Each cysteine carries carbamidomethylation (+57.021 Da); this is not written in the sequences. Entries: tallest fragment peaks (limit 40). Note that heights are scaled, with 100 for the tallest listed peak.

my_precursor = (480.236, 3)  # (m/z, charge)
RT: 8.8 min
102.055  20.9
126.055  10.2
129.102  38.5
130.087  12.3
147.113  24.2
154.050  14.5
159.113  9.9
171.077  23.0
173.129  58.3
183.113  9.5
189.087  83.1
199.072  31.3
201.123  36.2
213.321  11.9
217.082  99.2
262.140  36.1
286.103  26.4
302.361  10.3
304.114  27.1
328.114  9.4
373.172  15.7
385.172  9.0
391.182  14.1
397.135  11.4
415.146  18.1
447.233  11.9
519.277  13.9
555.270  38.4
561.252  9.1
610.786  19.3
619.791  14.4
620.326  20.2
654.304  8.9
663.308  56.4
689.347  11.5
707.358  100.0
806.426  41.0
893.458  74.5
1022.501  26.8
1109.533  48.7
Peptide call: ISESESVSTKEDK
Probability: 0.99
Modifications: none | Chemical formula: C58H99N15O27 | Calculated monoisotopic mass: 1437.6835 Da | Protein match: Dihydrolipoyllysine-residue succinyltransferase component of 2-oxoglutarate dehydrogenase complex (sucB, A0A378K3C7) | Residues: 101-113 | Taxon: Legionella pneumophila | Precursor neutral mass: 1437.686 Da
Ion assignments: 102.055 [E immonium] | 129.102 [y1-H2O] | 130.087 [y1-NH3] | 147.113 [y1] | 171.077 [internal ST-H2O] | 173.129 [a2] | 183.113 [b2-H2O] | 189.087 [internal ST] | 199.072 [internal SE-H2O] | 201.123 [b2] | 217.082 [internal SE] | 262.140 [y2] | 286.103 [internal SES-H2O] | 304.114 [internal SES] | 373.172 [y3-H2O] | 391.182 [y3] | 447.233 [y8 2+] | 519.277 [y4] | 555.270 [y10 2+] | 610.786 [y11-H2O 2+] | 619.791 [y11 2+] | 620.326 [y5] | 654.304 [y12-H2O 2+] | 663.308 [y12 2+] | 689.347 [y6-H2O] | 707.358 [y6] | 806.426 [y7] | 893.458 [y8] | 1022.501 [y9] | 1109.533 [y10]

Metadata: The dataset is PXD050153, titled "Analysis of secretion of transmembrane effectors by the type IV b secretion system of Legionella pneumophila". Sample origin: Legionella pneumophila. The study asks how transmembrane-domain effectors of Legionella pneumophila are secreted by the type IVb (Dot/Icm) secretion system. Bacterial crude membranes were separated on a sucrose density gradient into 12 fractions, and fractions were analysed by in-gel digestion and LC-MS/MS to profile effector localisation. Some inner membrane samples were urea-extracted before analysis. Proteins were cut into peptides with trypsin. Fragmentation by HCD; spectra measured on Q Exactive.